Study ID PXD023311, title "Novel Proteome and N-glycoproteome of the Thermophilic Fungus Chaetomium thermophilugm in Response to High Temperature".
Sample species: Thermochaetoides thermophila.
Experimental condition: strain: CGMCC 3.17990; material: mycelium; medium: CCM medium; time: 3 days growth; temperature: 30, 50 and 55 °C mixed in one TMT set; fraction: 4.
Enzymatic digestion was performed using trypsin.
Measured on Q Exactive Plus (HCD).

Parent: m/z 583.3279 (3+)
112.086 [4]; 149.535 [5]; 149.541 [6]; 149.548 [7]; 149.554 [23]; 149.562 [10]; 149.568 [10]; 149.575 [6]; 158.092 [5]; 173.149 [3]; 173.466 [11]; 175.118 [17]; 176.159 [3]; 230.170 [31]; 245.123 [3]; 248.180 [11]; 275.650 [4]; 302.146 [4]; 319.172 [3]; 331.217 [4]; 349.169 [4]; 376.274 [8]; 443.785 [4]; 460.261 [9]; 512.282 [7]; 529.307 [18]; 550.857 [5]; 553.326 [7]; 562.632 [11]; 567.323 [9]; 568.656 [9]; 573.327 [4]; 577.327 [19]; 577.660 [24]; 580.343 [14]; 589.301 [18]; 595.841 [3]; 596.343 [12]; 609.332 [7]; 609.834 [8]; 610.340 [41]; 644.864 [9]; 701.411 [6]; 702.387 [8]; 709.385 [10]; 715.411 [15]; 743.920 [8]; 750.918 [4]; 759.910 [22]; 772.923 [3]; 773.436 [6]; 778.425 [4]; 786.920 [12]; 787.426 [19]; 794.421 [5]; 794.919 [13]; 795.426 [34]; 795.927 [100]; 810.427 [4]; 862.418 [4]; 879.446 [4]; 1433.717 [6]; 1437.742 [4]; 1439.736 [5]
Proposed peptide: [+229.1629]-TEELC[+57.0215]K[+229.1629]PIGSR - 99%
Modified residues: a TMT 6/10/11-plex tag on the N-terminus, carbamidomethylation on C5 and a TMT 6/10/11-plex tag on K6
Molecular formula: C69[13C]8H132N18[15N]2O23S
Monoisotopic mass: 1746.9704 Da
Mass error: -4.9 ppm
Matched intensity: 40%
Cleavages seen: 9 of 10
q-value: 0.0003
From protein: peptidylprolyl isomerase (CTHT_0030680, G0S447)
Organism: Chaetomium thermophilum
Precursor neutral mass: 1746.962 Da
Order taken from the database: P7-I8
Ion assignments: [(175.12, "y1 +R"), (319.17, "y3 +GS"), (529.31, "y5 +PI"), (443.79, "y6^2 +K[+229.1629]"), (580.34, "y8^2 +LC[+57.0215]"), (644.86, "y9^2 +E"), (709.39, "y10^2 +E"), (331.22, "b1 +[+229.1629]-T"), (460.26, "b2 +E"), (589.30, "b3 +E"), (702.39, "b4 +L"), (862.42, "b5 +C[+57.0215]"), (610.34, "b6^2 +K[+229.1629]"), (715.41, "b8^2 +PI"), (743.92, "b9^2 +G"), (158.09, "y1-17"), (245.12, "y2-17"), (302.15, "y3-17"), (512.28, "y5-17"), (778.43, "b10-18^2"), (577.33, "p-18^3"), (577.66, "p-17^3"), (112.09, "R-17 immonium"), (230.17, "tag ion")]